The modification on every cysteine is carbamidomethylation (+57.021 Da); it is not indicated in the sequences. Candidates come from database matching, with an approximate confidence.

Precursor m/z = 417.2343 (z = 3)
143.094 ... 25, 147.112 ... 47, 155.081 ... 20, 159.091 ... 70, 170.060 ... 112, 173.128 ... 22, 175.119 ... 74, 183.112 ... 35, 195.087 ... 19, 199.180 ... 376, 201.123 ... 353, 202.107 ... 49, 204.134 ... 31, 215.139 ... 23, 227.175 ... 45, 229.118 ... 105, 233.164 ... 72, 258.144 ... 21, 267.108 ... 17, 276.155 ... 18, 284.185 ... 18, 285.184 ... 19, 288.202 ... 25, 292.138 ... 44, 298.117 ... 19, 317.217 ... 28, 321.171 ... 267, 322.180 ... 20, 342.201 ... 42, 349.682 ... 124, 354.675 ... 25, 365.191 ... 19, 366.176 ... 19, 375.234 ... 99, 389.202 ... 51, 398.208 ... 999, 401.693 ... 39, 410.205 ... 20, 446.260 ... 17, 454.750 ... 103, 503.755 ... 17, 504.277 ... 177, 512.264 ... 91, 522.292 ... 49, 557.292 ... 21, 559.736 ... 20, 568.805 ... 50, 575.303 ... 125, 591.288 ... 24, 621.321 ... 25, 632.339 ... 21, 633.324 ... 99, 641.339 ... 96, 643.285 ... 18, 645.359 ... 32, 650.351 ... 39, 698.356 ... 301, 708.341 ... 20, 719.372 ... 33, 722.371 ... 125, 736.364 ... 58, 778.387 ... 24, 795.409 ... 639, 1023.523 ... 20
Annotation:
- 155.081: int(PG)
- 173.128: int(SL-CO)
- 175.119: y1
- 183.112: int(SL-H2O)
- 195.087: int(GH)
- 199.180: a2
- 201.123: int(SL)
- 227.175: b2
- 229.118: int(ID)
- 267.108: int(HE)
- 288.202: y2
- 292.138: int(PGH)
- 321.171: y5(2+)
- 342.201: b3
- 349.682: y6(2+)
- 375.234: y3
- 389.202: y7-H2O(2+)
- 398.208: y7(2+)
- 454.750: y8(2+)
- 503.755: y9-NH3(2+)
- 504.277: y4
- 512.264: y9(2+)
- 568.805: y10(2+)
- 641.339: y5
- 698.356: y6
- 778.387: y7-NH3
- 795.409: y7
- 1023.523: y9
Best candidate: LIDLPGHESLR
Posterior probability: 99%
Modified residues: none
Monoisotopic mass: 1248.6826 Da
Precursor mass error: -1.3 ppm

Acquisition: The sample was prepared from Homo sapiens. Sample details: strain: NB4; material: cells; medium: RPMI-1640; method: label-free nanoLC-MS/MS, Q Exactive, Top10 HCD. Tandem mass spectra were obtained by HCD.